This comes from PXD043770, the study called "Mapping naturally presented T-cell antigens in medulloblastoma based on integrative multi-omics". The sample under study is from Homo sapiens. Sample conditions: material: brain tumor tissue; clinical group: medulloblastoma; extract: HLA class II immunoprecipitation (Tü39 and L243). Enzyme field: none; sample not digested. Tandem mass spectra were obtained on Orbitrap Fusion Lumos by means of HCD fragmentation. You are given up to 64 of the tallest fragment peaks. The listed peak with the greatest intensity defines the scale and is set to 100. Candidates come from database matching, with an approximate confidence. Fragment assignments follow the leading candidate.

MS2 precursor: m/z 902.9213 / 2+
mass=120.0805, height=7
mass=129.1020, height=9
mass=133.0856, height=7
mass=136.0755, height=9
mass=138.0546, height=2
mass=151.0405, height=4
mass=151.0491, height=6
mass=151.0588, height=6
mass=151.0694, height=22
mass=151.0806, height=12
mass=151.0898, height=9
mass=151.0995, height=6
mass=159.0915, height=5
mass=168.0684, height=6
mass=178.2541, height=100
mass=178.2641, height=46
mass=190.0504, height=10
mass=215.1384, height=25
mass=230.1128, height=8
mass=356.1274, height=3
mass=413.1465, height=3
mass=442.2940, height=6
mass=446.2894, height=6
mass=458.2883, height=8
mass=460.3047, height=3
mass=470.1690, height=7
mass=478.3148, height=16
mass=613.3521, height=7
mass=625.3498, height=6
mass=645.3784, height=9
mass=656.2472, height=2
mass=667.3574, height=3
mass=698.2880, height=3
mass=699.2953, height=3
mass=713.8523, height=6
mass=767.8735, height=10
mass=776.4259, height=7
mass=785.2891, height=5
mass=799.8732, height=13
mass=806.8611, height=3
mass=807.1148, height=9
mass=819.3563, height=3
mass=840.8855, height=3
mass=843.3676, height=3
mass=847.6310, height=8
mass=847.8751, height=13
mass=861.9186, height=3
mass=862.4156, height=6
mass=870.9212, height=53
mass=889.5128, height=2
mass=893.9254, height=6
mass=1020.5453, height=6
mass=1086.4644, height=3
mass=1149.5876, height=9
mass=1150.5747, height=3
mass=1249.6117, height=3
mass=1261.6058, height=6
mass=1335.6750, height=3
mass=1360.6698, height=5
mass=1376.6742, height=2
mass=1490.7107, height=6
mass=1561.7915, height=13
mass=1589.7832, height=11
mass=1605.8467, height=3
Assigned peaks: 776.4259 -> y7 | 889.5128 -> y8 | 1020.5453 -> y9 | 1149.5876 -> y10 | 1335.6750 -> y11 | 356.1274 -> b3 | 413.1465 -> b4 | 470.1690 -> b5 | 656.2472 -> b6 | 785.2891 -> b7 | 713.8523 -> b12^2+ | 799.8732 -> b14^2+ | 1249.6117 -> b11-CH4SO | 870.9212 -> prec-CH4SO^2+ | 893.9254 -> prec-H2O^2+ | 159.0915 -> imm. W
Putative peptide: (-17.03)-QPM(+15.99)GGWEMIRKIGDTS
Posterior probability: 90%
Elemental formula: C77H121N21O25S2
Theoretical neutral mass: 1803.8284 Da
Mass error: -0.2 ppm
Matched intensity: 22%
Cleavages seen: 9 of 15
Protein match: Lamin-B1 (LMNB1, P20700)
Residues: 464-479
Taxon: Homo sapiens
Neutral mass: 1803.828 Da
Order taken from the database: Q1-M3, R10-I12, G13-D14, T15-S16